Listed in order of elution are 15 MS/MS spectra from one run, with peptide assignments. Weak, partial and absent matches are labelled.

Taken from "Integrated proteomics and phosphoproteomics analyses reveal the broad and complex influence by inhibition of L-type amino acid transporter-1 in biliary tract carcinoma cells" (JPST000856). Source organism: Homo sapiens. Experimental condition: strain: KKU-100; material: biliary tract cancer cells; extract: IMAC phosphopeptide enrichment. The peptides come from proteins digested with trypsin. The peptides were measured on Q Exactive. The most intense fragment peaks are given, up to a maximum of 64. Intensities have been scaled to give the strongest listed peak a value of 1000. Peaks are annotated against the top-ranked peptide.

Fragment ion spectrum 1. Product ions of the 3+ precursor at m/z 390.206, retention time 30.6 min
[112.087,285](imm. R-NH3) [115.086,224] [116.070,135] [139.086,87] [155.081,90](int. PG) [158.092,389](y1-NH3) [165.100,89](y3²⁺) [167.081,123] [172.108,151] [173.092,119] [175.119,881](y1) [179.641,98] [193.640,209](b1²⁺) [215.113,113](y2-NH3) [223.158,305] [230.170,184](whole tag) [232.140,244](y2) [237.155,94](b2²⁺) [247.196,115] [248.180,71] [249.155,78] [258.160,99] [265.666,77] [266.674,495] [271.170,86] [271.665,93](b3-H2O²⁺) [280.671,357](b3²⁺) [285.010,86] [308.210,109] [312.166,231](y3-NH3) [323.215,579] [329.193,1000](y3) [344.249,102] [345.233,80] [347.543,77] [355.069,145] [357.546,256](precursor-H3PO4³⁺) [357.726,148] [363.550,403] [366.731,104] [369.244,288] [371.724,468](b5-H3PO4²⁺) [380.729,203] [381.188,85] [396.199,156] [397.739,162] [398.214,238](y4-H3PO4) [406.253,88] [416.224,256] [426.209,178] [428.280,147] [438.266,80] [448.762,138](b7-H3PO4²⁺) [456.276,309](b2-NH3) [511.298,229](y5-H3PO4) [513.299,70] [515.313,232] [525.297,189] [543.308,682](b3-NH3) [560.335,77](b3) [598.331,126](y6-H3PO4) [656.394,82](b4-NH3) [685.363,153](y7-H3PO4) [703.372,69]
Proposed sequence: [TMT6plex]-RSSLS[Phospho]PGR (99%)

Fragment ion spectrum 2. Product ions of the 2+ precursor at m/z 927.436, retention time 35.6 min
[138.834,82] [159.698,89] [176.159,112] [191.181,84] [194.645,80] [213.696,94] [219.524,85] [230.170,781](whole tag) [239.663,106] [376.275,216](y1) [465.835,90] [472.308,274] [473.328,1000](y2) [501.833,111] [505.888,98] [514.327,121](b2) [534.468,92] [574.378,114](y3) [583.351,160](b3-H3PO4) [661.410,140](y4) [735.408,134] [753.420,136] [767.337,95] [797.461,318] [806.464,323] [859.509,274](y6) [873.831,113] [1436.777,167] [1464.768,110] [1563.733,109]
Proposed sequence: [TMT6plex]-QRS[Phospho]M[Oxidation]S[Phospho]PTSTPK[TMT6plex] (98%)

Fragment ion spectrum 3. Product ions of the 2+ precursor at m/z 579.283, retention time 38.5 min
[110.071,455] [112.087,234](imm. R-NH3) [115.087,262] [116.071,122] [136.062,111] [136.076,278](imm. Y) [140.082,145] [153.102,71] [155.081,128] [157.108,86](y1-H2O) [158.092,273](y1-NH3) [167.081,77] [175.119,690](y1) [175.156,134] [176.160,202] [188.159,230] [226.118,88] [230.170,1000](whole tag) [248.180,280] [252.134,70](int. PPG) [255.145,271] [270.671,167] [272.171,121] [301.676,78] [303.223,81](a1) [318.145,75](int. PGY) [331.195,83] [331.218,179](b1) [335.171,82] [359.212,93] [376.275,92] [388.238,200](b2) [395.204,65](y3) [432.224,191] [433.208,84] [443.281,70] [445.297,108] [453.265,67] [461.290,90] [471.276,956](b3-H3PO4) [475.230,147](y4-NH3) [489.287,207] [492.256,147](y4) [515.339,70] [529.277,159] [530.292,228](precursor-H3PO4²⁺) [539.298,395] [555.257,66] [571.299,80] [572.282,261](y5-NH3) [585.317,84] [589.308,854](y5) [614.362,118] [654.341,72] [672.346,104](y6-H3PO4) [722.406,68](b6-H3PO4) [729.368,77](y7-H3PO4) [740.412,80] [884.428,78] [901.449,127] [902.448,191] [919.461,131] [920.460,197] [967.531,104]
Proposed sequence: [TMT6plex]-TGT[Phospho]PPGYR (99%)

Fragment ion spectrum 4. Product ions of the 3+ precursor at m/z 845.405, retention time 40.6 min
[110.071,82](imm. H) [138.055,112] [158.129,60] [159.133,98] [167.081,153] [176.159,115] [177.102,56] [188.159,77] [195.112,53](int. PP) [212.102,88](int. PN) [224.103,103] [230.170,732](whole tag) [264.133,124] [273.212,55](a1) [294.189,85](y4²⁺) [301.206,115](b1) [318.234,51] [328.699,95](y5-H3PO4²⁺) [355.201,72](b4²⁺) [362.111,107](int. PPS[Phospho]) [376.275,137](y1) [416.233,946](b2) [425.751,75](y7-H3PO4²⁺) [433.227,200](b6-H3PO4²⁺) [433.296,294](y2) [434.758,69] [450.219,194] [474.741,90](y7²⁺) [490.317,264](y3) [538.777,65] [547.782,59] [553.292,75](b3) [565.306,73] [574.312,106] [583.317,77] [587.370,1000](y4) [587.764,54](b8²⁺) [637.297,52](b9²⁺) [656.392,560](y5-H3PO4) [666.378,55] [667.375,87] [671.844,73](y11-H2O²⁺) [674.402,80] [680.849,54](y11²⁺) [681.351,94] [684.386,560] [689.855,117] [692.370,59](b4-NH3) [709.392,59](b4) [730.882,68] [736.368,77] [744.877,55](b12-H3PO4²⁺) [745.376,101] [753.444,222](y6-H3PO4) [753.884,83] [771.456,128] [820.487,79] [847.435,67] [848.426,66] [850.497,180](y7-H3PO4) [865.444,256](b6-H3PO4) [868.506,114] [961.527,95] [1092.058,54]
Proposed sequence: [TMT6plex]-ADHRSS[Phospho]PNVANQPPS[Phospho]PGGK[TMT6plex] (90%); else [TMT6plex]-ADHRS[Phospho]SPNVANQPPS[Phospho]PGGK[TMT6plex] (10%)
Same sequence; the site is what is uncertain.

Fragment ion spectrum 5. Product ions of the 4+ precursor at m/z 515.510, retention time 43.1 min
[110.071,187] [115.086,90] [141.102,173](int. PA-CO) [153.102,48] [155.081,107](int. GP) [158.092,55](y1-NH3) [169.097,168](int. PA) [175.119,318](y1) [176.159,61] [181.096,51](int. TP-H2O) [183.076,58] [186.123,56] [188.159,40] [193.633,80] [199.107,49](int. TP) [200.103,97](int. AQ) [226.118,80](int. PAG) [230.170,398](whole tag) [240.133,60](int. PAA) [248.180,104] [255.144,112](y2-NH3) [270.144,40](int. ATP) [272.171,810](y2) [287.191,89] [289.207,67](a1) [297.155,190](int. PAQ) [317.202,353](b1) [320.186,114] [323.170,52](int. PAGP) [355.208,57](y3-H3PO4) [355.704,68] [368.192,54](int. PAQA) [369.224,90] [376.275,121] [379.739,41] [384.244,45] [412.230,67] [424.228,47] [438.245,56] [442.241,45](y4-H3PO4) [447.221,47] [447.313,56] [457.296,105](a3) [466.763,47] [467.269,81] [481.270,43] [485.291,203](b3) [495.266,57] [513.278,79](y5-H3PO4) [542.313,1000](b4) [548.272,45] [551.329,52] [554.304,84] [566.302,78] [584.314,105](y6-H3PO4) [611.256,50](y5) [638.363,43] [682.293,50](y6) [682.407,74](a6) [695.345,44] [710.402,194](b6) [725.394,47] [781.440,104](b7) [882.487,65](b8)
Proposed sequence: [TMT6plex]-SPAGPAATPAQAQAAST[Phospho]PR (95%)

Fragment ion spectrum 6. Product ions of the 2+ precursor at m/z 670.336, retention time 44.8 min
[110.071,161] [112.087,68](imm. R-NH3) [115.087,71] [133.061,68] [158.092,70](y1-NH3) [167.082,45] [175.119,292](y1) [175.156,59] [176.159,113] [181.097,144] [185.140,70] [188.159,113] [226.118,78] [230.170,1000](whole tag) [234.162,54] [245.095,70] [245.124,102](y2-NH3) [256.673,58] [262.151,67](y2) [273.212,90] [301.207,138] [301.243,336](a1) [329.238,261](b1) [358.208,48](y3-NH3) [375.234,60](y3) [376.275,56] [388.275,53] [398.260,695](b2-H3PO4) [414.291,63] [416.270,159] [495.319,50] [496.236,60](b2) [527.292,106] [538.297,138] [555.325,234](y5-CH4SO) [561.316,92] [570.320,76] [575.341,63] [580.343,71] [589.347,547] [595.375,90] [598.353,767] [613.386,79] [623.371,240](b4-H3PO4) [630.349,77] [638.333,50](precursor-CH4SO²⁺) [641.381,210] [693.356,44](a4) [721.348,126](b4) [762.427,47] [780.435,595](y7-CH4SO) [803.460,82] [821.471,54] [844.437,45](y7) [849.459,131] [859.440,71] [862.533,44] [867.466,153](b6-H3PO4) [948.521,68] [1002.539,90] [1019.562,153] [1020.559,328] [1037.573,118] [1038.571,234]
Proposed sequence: [TMT6plex]-VS[Phospho]PQPM[Oxidation]ISR (99%)

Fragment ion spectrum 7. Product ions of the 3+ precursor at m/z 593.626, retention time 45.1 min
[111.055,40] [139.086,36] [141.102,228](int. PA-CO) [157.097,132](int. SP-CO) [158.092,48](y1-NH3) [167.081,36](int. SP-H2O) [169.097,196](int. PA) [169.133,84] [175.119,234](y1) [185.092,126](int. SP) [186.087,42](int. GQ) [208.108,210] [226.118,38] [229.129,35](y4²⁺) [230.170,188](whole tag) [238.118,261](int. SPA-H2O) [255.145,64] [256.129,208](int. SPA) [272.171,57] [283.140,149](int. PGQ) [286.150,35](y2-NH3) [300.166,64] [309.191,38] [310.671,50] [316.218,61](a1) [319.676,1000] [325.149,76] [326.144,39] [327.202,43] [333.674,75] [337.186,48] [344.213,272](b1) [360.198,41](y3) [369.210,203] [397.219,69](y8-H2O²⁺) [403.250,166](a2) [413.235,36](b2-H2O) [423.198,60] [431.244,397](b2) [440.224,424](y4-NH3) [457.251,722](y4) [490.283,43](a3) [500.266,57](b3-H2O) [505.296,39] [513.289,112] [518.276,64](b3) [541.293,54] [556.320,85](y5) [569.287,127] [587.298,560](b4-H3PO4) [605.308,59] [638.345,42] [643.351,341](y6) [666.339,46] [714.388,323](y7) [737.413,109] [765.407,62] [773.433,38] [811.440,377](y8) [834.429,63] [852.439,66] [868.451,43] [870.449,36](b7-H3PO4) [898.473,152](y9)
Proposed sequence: [TMT6plex]-NSSS[Phospho]PVSPASVPGQR (80%); else [TMT6plex]-NSSSPVS[Phospho]PASVPGQR (15%)
Same sequence; the site is what is uncertain.

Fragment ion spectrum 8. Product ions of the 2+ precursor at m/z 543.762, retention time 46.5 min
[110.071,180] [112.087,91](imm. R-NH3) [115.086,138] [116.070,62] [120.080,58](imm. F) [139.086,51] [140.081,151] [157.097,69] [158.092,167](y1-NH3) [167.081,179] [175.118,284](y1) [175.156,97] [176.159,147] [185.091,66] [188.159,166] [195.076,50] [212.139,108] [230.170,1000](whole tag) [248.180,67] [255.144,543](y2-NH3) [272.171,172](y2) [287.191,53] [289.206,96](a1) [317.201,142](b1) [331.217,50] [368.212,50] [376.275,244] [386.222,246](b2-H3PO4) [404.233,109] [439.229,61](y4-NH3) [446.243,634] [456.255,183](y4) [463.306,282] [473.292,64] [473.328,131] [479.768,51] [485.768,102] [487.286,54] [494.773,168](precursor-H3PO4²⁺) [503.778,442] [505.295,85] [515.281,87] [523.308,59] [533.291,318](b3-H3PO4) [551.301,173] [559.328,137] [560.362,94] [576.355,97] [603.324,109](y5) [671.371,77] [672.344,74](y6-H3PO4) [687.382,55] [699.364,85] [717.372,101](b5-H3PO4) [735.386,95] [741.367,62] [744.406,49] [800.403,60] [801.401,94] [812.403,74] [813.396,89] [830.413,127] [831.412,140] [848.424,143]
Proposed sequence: [TMT6plex]-SS[Phospho]FPSPR (90%); else [TMT6plex]-SSFPS[Phospho]PR (10%)
Same sequence; the site is what is uncertain.

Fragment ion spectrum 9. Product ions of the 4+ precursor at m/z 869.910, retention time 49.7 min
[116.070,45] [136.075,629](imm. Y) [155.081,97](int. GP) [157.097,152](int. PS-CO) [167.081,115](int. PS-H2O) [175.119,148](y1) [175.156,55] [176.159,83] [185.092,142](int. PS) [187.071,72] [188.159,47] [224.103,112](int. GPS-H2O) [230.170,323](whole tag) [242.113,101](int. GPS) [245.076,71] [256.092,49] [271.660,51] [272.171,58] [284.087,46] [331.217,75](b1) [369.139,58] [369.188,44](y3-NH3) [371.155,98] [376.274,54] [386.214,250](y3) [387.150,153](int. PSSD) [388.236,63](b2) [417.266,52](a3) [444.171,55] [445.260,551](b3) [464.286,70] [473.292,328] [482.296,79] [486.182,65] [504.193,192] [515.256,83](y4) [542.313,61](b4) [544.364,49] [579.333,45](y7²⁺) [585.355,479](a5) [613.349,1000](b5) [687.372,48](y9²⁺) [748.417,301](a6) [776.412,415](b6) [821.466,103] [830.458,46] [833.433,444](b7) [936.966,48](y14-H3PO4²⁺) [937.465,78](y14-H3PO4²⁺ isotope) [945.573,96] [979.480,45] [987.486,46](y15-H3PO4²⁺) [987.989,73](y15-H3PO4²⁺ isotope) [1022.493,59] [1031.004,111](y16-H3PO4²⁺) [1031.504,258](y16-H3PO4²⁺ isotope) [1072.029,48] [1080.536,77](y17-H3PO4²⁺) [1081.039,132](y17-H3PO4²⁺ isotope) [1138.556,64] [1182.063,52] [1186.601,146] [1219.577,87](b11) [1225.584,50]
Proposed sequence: [TMT6plex]-TGGPAYGPSSDVSTAS[Phospho]ETESEK[TMT6plex]REEPNR (55%); else [TMT6plex]-TGGPAYGPSSDVSTASET[Phospho]ESEK[TMT6plex]REEPNR (30%); else [TMT6plex]-TGGPAYGPSSDVST[Phospho]ASETESEK[TMT6plex]REEPNR (10%); else [TMT6plex]-TGGPAYGPSSDVSTASETES[Phospho]EK[TMT6plex]REEPNR (5%)
Same sequence; the site is what is uncertain.

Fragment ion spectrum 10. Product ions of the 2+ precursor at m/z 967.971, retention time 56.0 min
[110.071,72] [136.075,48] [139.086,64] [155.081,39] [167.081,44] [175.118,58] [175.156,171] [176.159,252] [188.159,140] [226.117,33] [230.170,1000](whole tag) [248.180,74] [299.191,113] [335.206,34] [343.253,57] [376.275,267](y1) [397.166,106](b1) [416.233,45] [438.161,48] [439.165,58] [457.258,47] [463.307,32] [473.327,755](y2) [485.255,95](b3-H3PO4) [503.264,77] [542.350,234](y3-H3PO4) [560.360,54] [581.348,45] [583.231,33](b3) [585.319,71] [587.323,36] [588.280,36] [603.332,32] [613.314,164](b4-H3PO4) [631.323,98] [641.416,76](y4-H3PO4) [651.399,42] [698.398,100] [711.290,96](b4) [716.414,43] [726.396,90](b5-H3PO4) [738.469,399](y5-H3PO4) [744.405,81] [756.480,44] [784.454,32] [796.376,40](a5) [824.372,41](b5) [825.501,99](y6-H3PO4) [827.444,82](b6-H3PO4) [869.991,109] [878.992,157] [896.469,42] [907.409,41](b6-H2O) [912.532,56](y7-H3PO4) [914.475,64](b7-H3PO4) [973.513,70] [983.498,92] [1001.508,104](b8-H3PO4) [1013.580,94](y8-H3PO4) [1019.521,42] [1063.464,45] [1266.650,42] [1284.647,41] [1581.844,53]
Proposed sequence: [TMT6plex]-S[Phospho]GEQITSSPVS[Phospho]PK[TMT6plex] (95%)

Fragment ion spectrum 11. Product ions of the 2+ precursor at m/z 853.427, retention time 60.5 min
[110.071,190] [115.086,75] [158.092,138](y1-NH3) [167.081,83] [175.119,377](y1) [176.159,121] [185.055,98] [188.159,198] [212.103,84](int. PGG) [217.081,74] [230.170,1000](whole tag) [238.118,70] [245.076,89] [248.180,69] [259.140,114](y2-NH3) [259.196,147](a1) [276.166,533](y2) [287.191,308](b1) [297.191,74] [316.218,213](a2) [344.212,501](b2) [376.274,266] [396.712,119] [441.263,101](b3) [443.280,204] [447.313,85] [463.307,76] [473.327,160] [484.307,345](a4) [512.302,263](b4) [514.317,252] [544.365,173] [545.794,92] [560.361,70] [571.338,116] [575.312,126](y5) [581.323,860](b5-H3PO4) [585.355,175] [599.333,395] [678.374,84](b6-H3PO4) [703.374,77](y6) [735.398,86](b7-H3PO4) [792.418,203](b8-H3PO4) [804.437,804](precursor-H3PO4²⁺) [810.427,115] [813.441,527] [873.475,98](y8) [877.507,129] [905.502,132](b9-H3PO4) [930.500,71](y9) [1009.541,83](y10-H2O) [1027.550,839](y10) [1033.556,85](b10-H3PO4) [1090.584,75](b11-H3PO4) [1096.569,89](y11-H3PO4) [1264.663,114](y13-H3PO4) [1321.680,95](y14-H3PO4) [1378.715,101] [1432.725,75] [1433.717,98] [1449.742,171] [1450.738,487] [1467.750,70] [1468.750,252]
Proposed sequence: [TMT6plex]-GGPAS[Phospho]PGGLQGLETR (99%)

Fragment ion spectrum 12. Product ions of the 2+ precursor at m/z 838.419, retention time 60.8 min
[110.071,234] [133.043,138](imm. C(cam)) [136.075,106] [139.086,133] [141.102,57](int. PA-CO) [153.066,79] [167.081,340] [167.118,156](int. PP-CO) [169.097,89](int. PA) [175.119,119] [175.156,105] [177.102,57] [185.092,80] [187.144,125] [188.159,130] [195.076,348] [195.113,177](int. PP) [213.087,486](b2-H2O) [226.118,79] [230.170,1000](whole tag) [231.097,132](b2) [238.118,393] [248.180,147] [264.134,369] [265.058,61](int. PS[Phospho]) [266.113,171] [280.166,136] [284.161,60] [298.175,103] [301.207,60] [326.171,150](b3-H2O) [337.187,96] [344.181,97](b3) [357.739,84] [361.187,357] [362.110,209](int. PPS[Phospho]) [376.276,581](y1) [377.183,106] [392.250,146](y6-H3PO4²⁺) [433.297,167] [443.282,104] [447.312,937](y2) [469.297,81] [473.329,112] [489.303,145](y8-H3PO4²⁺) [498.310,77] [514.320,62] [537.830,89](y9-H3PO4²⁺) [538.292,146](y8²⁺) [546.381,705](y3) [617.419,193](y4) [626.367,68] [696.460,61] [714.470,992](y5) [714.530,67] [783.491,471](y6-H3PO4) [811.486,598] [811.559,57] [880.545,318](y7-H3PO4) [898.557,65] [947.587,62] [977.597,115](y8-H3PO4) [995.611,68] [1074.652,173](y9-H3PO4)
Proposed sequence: [Acetyl]-STLC[Carbamidomethyl]PPPS[Phospho]PAVAK[TMT6plex] (99%)

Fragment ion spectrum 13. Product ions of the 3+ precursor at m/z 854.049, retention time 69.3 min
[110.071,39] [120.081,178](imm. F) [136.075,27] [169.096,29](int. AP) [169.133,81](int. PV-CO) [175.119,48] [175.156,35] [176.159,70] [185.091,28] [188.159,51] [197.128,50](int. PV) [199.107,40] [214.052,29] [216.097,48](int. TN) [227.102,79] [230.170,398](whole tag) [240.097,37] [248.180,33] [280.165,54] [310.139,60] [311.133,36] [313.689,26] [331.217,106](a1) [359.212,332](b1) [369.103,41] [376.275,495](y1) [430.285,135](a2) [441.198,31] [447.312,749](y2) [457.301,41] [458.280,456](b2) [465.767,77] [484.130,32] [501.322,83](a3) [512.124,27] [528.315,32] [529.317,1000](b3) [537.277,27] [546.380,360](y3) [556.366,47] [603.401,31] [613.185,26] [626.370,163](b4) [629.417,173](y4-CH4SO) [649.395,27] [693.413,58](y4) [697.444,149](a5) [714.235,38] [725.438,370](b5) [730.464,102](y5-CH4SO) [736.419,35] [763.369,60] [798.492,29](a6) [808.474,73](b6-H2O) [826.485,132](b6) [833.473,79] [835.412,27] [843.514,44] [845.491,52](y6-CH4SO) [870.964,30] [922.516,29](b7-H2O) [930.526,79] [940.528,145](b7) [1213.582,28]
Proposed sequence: [TMT6plex]-EVAPVTNFS[Phospho]DS[Phospho]DDTM[Oxidation]VAK[TMT6plex] (60%); else [TMT6plex]-EVAPVTNFS[Phospho]DSDDT[Phospho]M[Oxidation]VAK[TMT6plex] (20%); else [TMT6plex]-EVAPVTNFSDS[Phospho]DDT[Phospho]M[Oxidation]VAK[TMT6plex] (20%)
Same sequence; the site is what is uncertain.

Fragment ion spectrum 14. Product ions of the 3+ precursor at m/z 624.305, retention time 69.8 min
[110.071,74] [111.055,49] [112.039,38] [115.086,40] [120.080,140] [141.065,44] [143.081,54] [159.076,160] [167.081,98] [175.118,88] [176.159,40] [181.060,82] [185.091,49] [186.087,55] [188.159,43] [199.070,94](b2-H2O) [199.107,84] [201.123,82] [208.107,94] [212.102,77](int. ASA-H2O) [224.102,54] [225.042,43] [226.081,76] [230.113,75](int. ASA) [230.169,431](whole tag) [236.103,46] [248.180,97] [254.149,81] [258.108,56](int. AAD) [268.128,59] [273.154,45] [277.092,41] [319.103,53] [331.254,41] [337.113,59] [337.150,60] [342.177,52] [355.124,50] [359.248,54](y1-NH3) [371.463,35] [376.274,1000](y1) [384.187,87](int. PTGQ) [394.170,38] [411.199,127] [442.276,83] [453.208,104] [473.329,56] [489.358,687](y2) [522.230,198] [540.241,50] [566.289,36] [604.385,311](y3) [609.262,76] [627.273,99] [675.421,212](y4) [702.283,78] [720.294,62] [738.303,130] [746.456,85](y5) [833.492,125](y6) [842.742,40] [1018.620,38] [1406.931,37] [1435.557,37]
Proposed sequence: [Acetyl]-SSSS[Phospho]PTGQIASAADIK[TMT6plex] (45%); else [Acetyl]-S[Phospho]SSSPTGQIASAADIK[TMT6plex] (15%); else [Acetyl]-SS[Phospho]SSPTGQIASAADIK[TMT6plex] (10%); else [Acetyl]-SSSSPT[Phospho]GQIASAADIK[TMT6plex] (10%)
Same sequence; the site is what is uncertain.

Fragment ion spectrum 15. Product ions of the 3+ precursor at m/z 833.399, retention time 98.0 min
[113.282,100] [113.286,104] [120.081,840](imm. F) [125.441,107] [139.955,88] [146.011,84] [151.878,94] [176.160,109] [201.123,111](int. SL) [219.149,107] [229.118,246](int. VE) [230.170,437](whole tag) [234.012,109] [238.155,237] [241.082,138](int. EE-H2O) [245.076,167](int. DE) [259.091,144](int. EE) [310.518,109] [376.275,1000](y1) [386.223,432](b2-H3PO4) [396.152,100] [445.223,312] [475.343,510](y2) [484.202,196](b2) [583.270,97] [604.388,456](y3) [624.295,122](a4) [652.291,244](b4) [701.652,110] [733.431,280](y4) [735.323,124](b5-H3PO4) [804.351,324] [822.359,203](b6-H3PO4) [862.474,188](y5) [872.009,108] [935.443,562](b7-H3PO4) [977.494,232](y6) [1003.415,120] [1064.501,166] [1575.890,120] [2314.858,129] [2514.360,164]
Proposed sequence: [TMT6plex]-SS[Phospho]PAT[Phospho]SLFVELDEEEVK[TMT6plex] (55%); else [TMT6plex]-SS[Phospho]PATS[Phospho]LFVELDEEEVK[TMT6plex] (35%); else [TMT6plex]-S[Phospho]SPAT[Phospho]SLFVELDEEEVK[TMT6plex] (5%)
Same sequence; the site is what is uncertain.